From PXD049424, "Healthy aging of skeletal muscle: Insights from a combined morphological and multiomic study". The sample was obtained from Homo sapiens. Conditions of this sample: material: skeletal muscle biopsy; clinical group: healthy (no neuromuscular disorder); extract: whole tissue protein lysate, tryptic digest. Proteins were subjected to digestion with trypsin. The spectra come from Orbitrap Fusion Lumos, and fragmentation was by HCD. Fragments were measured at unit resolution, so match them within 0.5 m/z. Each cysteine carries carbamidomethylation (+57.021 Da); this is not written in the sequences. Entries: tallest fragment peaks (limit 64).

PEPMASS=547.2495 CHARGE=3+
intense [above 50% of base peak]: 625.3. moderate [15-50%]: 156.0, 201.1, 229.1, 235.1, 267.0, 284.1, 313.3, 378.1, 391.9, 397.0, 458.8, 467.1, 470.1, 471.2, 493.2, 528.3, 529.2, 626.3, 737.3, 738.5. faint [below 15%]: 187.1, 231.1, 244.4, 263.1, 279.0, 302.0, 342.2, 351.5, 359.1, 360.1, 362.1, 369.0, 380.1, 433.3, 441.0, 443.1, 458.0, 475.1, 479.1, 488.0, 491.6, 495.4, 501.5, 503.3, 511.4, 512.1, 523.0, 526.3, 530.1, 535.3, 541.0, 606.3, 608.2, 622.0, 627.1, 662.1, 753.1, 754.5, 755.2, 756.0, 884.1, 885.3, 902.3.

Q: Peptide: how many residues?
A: It has 13 residues.

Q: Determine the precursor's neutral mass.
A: Multiplying (m/z − 1.00728) by 3 gives a neutral mass of 1638.727 Da.

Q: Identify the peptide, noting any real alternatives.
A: MMDFETFLPMLQH
Estimated confidence: near certain, 99%

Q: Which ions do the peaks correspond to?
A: {"y1": 156.0, "a2": 235.1, "b2": 263.1, "y2": 284.1, "y5^2+": 313.3, "b3-H2O": 360.1, "b3 or b6^2+": 378.1, "y4": 528.3, "y5-NH3": 608.2, "y5": 625.3, "y5 isotope": 626.3, "b6 or y12^2+": 755.2, "b7": 902.3}

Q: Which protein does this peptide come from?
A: Myosin light chain 3 (MYL3, P08590), residues 108 to 120.

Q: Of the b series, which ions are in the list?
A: b2 and b7.

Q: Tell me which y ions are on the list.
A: y1, y2, y4 and y5.